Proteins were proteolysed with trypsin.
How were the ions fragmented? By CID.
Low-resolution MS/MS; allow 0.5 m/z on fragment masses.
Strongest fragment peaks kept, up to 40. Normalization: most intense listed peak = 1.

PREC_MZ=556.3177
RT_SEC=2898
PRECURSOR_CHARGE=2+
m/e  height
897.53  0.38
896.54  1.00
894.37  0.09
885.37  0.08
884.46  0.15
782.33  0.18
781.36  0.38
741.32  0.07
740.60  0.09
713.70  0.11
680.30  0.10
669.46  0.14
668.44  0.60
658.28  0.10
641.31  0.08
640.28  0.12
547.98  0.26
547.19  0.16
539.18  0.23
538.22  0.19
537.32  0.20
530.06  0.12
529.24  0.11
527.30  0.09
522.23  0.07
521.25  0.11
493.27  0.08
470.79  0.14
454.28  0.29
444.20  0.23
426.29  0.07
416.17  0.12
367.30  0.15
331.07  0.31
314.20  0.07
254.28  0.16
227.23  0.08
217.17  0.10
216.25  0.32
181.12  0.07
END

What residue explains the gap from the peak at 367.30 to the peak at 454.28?
Delta = 86.98; match: serine (S) (residue mass 87.03).

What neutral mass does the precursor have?
1110.621 Da, obtained as 2 × (m/z − 1.00728).

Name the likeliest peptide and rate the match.
1. SQDLLTSLTK(+6.02): very high, 99%

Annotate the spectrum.
mz,ion
216.25,b2
254.28,y2
314.20,b3-NH3
331.07,b3
367.30,y3
416.17,a4
426.29,b4-H2O
444.20,b4
454.28,y4
537.32,y5-H2O
539.18,b5-H2O
547.19,precursor-H2O²⁺
640.28,b6-H2O
658.28,b6
668.44,y6
669.46,y6 13C
781.36,y7
782.33,y7 13C
896.54,y8
897.53,y8 13C

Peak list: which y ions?
y2, y3, y4, y6, y7 and y8.

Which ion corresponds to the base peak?
m/z 896.54: y8, the last 8 residues (DLLTSLTK), charge 1+.

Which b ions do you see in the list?
b2, b3, b4 and b6.